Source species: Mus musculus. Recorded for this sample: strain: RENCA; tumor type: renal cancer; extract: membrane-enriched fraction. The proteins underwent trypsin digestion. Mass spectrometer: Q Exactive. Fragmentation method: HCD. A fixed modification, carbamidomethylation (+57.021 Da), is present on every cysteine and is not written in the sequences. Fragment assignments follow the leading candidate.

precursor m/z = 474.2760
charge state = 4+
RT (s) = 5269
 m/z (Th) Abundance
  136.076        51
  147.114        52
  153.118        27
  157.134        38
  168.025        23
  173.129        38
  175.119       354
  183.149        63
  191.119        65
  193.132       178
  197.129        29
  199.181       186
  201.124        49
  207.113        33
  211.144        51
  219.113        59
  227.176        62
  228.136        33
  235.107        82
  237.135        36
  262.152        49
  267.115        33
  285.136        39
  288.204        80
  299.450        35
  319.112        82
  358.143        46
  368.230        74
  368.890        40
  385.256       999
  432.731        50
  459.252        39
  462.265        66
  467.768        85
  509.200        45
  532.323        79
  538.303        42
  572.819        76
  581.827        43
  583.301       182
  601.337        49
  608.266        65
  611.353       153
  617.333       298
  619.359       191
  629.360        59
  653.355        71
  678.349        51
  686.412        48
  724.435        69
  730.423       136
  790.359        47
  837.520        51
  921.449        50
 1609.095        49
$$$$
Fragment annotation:
m/z 175.119: y1 +R
m/z 288.204: y2 +I
m/z 385.256: y3 +P
m/z 193.132: y3²⁺
m/z 532.323: y4 +F
m/z 619.359: y5 +S
m/z 227.176: b2 +II
m/z 538.303: b9²⁺
m/z 581.827: b10²⁺ +S
m/z 368.230: y3-NH3
m/z 572.819: b10-H2O²⁺
m/z 629.360: b11-H2O²⁺
m/z 199.181: a2
m/z 173.129: int. LS-CO
m/z 183.149: int. PI-CO
m/z 201.124: int. LS
m/z 207.113: int. SF-CO
m/z 211.144: int. PI
m/z 235.107: int. SF
m/z 237.135: int. HV
m/z 608.266: int. PCNHV
Top hit: IIKPCNHVLSLSFPIR
Certainty: very strong
Runners-up: none in contention
Mods: only the fixed ones
Chemical formula: C87H144N24O21S
Calculated mass: 1893.0659 Da
Cleavages seen: 8 of 15
Organism: Mus musculus
Neutral mass: 1893.075 Da